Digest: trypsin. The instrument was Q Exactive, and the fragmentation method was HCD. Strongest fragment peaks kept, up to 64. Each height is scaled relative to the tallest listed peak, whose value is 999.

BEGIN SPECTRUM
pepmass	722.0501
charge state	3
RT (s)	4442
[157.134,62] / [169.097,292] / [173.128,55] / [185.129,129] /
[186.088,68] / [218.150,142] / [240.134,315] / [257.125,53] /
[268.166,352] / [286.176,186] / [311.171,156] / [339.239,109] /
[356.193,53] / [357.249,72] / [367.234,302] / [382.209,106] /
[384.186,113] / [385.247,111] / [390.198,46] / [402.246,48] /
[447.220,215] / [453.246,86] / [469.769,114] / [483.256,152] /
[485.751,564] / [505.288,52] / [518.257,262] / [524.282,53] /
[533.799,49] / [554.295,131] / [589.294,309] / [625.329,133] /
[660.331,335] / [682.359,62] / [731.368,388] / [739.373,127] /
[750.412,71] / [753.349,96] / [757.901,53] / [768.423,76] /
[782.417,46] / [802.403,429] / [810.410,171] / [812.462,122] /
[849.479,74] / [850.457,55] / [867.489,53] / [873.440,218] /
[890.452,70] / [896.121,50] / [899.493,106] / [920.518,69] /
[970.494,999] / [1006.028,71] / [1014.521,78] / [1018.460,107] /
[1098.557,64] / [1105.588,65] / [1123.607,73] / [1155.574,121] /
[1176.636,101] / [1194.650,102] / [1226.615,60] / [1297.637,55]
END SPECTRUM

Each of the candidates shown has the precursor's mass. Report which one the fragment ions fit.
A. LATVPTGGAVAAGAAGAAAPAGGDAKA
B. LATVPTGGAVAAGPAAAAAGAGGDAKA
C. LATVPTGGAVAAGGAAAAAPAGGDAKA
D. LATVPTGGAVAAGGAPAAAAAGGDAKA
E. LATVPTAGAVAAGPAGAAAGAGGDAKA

Answer: D (LATVPTGGAVAAGGAPAAAAAGGDAKA). How many b and y ions match? 13 for A, 13 for B, 17 for C, 21 for D and 7 for E.

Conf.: 99%
Explained peaks: y2+ 218.150; y6+ 518.257; y7+ 589.294; y8+ 660.331; y9+ 731.368; y10+ 802.403; y11+ 873.440; y12+ 970.494; y12++ 485.751; y14+ 1098.557; y15+ 1155.574; y16+ 1226.615; y17+ 1297.637; y23++ 890.452; b2+ 185.129; b3+ 286.176; b4+ 385.247; b9+ 768.423; b10+ 867.489; b14+ 1123.607; b15+ 1194.650; b3-H2O+ 268.166; b4-H2O+ 367.234; b9-H2O+ 750.412; b10-H2O+ 849.479; b11-H2O+ 920.518; b15-H2O+ 1176.636; a2+ 157.134; a4+ 357.249; internal AP 169.097; internal GGA 186.088; internal APA 240.134; internal AAGG 257.125; internal APAA 311.171; internal PAAAA 382.209; internal PTGGA 384.186; internal PAAAAA 453.246; internal PTGGAV 483.256